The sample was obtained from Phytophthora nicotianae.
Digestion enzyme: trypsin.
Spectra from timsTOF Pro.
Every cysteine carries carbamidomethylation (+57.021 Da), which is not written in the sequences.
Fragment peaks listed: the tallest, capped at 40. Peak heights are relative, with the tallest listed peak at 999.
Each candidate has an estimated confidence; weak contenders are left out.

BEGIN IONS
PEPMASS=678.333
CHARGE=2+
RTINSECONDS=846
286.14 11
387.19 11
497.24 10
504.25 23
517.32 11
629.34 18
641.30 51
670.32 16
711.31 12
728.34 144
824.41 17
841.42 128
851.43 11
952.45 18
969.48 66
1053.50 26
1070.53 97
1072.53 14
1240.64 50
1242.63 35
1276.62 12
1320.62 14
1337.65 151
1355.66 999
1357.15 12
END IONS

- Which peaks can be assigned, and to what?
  {"b3": 286.14, "b4": 387.19, "b5-H2O": 497.24, "y4": 504.25, "y5": 641.30, "y6-NH3": 711.31, "y6": 728.34, "y7": 841.42, "y8-NH3": 952.45, "y8": 969.48, "y9-NH3": 1053.50, "y9": 1070.53, "y11": 1240.64, "precursor": 1355.66}

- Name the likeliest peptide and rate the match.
  DGLTQLSHAEER - 0.99

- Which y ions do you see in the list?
  y4, y5, y6, y7, y8, y9 and y11.

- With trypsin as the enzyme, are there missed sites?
  There are none.